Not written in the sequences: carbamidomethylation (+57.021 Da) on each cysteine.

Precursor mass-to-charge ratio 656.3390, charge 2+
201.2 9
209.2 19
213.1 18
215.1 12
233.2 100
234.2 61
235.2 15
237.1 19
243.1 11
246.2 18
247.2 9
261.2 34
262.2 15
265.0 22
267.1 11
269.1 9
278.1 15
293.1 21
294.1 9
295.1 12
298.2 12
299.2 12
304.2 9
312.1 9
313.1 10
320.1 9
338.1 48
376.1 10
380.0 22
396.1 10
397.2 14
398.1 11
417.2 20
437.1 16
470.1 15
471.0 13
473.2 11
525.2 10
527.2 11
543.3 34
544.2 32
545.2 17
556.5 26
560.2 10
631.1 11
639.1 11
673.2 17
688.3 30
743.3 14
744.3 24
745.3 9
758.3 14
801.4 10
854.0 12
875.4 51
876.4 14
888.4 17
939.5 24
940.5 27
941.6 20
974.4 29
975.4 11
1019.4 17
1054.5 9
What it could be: {"AEHVMLVDLER": "very strong"}
Mods: none
Molecular formula: C56H94N16O18S
Intensity explained: 23%
Organism: Bacillus subtilis
Measured neutral mass: 1310.663 Da
What each peak is: {"y(2)": 304.2, "b(3)-H2O": 320.1, "b(3)": 338.1, "y(3)": 417.2, "b(4)": 437.1, "y(9)^2+": 556.5, "y(5)": 631.1, "y(6)": 744.3, "y(6) M+1": 745.3, "y(7)": 875.4, "y(7) M+1": 876.4, "y(8)": 974.4, "y(8) M+1": 975.4}

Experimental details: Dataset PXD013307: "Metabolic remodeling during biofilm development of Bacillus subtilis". The analysed material came from Bacillus subtilis subsp. subtilis NCIB 3610 = ATCC 6051 = DSM 10. Recorded for this sample: strain: NCIB 3610; material: pellicle biofilm cells; time: 28 h. The digesting enzyme was trypsin. Which fragmentation method? HCD. Fragment tolerance: 0.5 m/z.